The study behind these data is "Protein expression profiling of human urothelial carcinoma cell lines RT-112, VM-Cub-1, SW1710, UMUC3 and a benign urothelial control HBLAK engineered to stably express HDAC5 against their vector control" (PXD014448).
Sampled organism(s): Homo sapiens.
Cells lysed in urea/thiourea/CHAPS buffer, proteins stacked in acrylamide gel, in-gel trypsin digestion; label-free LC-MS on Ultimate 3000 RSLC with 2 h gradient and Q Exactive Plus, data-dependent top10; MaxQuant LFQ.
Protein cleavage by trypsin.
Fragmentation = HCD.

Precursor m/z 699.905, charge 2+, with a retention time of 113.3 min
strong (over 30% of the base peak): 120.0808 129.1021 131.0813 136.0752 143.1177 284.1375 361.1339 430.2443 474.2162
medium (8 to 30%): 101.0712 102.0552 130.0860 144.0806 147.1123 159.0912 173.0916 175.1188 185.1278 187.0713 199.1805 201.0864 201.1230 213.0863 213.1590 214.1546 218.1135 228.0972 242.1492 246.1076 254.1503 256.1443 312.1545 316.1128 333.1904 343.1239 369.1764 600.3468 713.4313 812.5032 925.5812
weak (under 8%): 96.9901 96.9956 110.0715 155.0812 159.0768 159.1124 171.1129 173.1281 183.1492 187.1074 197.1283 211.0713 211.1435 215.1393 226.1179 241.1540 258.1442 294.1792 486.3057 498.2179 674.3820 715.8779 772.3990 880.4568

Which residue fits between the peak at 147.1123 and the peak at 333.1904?
gap=186.0781; residue=tryptophan (W); residue mass=186.0793

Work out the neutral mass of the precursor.
1397.795 Da. Working: subtract the proton mass 1.00728 from the m/z, then multiply by 2.

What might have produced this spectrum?
[Carbamidomethyl]-TSDLIVLGLPWK - 90%

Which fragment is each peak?
129.10  y1-H2O
130.09  y1-NH3
131.08  a1
147.11  y1
159.08  b1
159.09  imm W
218.11  a2
228.10  b2-H2O
246.11  b2
333.19  y2
343.12  b3-H2O
361.13  b3
430.24  y3
474.22  b4
600.35  y5
713.43  y6
812.50  y7
925.58  y8

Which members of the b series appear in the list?
b1, b2, b3 and b4.

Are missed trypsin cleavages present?
No missed sites.

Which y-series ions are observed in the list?
y1, y2, y3, y5, y6, y7 and y8.

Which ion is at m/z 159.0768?
That's b1 at m/z 159.0768, in other words the first residue (T), charge 1+.